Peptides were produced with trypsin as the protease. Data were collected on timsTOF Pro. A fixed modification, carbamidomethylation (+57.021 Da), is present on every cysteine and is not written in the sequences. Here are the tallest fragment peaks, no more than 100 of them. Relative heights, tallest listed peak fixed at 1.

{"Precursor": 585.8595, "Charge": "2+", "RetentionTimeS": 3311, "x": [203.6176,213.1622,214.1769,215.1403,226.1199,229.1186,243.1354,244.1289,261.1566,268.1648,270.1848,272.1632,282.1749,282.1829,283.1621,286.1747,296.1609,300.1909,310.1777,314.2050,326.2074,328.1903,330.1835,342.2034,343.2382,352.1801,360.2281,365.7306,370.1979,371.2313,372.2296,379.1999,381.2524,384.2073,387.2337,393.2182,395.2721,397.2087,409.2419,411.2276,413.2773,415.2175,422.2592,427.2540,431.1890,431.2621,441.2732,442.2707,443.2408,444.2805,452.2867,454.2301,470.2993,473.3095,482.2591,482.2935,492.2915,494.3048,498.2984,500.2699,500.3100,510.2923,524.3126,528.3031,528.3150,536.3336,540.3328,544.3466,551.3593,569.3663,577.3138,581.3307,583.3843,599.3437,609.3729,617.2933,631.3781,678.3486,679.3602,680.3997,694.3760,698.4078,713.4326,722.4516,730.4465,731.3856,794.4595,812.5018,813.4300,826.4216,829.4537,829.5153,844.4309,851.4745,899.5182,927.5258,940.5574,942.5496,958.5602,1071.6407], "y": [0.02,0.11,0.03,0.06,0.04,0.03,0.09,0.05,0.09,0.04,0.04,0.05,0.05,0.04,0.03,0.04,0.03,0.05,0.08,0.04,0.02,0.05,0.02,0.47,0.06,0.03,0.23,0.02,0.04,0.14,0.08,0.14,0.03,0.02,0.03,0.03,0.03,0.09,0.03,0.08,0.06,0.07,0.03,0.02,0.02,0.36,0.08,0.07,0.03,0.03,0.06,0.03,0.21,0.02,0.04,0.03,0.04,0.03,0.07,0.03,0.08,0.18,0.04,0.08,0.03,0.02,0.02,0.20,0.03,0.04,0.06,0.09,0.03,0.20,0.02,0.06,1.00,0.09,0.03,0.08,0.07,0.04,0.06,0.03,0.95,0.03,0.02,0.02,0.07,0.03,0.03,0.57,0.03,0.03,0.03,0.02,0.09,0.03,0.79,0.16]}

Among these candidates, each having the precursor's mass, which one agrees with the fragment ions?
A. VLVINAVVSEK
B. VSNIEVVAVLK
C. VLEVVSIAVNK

C, which is VLEVVSIAVNK. Series b and y, matched ions: 4 for A, 2 for B and 15 for C.

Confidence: confident, 99%
Labelled peaks:
  261.1566 y2 +NK
  360.2281 y3 +V
  431.2621 y4 +A
  544.3466 y5 +I
  631.3781 y6 +S
  730.4465 y7 +V
  365.7306 y7^2
  829.5153 y8 +V
  958.5602 y9 +E
  1071.6407 y10 +L
  536.3336 y10^2
  213.1622 b2 +VL
  342.2034 b3 +E
  441.2732 b4 +V
  540.3328 b5 +V
  244.1289 y2-NH3
  812.5018 y8-NH3
  940.5574 y9-H2O
  722.4516 b7-H2O
  314.2050 a3
  413.2773 a4
  215.1403 int. LE-CO
  229.1186 int. EV
  243.1354 int. LE
  268.1648 int. VVS-H2O
  272.1632 int. SIA
  282.1829 int. VSI-H2O
  286.1747 int. VVS
  300.1909 int. VSI
  310.1777 int. EVV-H2O
  328.1903 int. EVV
  371.2313 int. VSIA
  415.2175 int. EVVS